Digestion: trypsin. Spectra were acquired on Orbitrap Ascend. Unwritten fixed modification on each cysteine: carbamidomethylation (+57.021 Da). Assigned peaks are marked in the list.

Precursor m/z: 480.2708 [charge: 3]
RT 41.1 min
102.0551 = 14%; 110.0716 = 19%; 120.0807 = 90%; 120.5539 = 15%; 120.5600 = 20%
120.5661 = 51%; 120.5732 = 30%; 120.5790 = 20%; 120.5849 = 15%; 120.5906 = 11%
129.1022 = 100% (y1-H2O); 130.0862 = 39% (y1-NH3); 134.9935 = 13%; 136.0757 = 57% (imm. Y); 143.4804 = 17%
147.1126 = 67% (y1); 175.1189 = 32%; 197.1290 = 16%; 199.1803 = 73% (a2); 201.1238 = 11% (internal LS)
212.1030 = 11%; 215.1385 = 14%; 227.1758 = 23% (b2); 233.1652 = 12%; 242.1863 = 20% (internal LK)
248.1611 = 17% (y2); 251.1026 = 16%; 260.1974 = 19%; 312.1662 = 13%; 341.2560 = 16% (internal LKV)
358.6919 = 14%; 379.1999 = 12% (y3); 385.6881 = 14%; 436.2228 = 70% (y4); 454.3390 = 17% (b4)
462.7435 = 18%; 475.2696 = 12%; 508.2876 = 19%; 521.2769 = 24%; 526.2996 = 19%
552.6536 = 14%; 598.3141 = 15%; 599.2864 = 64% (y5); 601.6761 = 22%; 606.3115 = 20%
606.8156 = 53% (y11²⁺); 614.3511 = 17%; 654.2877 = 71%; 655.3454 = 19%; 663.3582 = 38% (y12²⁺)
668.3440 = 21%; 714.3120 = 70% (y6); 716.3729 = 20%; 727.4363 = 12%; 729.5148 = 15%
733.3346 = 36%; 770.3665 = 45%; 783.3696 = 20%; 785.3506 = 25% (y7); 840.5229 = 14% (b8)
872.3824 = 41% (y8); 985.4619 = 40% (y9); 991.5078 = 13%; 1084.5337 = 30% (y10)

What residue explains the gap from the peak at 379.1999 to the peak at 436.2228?
Gap: 57.0229 | Match: glycine (G) | Residue mass: 57.0215

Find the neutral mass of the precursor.
Result 1437.791 Da; calc: (m/z − 1.00728) × 3.

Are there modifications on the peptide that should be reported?
The answer is no.

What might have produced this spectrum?
ILKVLSADYGMTK - secure, 99%

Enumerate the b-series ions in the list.
b2, b4 and b8.

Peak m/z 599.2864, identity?
The m/z 599.2864 peak is y5, meaning the last 5 residues (YGMTK), charge 1+.

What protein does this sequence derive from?
Condensin complex subunit 1 (dpy-28, Q9U2M1), residues 276 to 288.

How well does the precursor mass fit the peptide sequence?
The m/z should be 480.2707 in theory, so the error is +0.3 ppm.